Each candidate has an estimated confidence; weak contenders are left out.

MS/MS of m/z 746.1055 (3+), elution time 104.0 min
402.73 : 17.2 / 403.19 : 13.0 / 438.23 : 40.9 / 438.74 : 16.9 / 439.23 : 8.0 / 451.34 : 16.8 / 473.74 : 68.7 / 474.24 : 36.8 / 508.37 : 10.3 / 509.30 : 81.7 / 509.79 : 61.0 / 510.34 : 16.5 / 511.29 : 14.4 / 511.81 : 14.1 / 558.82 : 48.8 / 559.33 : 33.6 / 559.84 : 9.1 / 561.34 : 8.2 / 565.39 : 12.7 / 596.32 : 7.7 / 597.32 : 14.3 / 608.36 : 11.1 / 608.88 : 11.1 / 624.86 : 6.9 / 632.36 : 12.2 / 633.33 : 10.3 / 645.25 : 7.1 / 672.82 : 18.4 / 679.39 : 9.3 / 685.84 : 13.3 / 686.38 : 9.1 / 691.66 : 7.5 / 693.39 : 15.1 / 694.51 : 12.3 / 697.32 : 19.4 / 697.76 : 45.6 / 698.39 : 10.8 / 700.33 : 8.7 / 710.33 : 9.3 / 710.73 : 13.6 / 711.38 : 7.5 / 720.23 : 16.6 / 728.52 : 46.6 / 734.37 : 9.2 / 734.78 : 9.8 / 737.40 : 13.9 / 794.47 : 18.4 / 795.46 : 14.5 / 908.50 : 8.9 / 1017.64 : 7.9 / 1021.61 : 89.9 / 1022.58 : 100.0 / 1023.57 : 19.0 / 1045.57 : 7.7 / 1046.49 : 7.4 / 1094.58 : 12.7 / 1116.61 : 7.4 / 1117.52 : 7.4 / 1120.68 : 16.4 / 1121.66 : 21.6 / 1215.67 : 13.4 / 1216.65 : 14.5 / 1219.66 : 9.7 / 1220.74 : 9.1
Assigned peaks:
* 597.32 = y5
* 710.33 = y6
* 1021.61 = y9
* 511.81 = y9++
* 1120.68 = y10
* 561.34 = y10++
* 1219.66 = y11
* 1017.64 = b8
* 509.30 = b8++
* 1116.61 = b9
* 558.82 = b9++
* 1215.67 = b10
* 608.36 = b10++
* 693.39 = y6-NH3
* 1022.58 = b18-H2O++
* 1220.74 = y11 13C
Sequences that fit:
1. (+304.21)-EDALAAAAVVPTLLTALHR, probability 90%
Modifications: a TMTpro tag on the N-terminus
Calculated monoisotopic mass: 2235.2912 Da
Intensity explained: 35%
Bonds covered: 5 of 18
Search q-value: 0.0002
Protein match: Citrate synthase (KY5_5966, A0A291QHM8)
Species: Streptomyces formicae
Precursor neutral mass: 2235.295 Da
Order taken from the database: E1-A8, P11-L13, T15-R19

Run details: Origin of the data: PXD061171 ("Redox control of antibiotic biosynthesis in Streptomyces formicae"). Sample from Streptomyces formicae. Conditions of this sample: material: whole-cell biomass; medium: SFM agar; time: 5 days growth. The proteins were cleaved with trypsin. Note that the data were acquired on Orbitrap Eclipse with CID fragmentation. Fragment tolerance: 0.5 m/z.